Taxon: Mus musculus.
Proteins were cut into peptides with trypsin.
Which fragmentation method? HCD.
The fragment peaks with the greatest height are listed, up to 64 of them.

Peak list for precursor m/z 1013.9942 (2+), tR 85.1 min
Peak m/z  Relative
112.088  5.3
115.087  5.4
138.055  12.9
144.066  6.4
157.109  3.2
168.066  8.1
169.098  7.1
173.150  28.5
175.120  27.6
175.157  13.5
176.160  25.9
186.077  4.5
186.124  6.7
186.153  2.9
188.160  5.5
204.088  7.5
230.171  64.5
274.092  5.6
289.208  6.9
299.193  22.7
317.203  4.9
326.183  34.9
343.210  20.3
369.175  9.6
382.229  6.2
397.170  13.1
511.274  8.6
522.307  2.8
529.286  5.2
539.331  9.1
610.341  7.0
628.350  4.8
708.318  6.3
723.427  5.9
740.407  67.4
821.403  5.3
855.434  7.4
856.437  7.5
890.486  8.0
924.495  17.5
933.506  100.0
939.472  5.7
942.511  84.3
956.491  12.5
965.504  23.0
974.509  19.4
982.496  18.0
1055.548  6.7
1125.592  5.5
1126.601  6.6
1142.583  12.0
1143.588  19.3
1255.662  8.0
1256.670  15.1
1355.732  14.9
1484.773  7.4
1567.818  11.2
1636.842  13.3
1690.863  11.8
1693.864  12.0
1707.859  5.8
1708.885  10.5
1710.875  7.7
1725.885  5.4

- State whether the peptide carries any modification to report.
  Yes, a TMT 6/10/11-plex tag on the N-terminus, phosphorylation on S1 and oxidation on M2.

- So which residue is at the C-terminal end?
  Arginine (R)

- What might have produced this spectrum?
  #1 (+229.16)-S(+79.97)M(+15.99)EVLSVTDGGSPVPAR: 99%

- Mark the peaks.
  740.407 y8, 230.171 tag ion, 326.183 y3-NH3, 175.120 y1, 343.210 y3, 397.170 b1, 956.491 y10, 1142.583 y12, 369.175 a1, 539.331 y5, 1255.662 y13, 856.437 y9+i, 855.434 y9, 1055.548 y11, 708.318 b4-CH4SO, 112.088 imm(R-NH3), 821.403 b5-CH4SO, 157.109 y1-H2O, 522.307 y5-NH3

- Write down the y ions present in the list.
  y1, y3, y5, y8, y9, y10, y11, y12 and y13.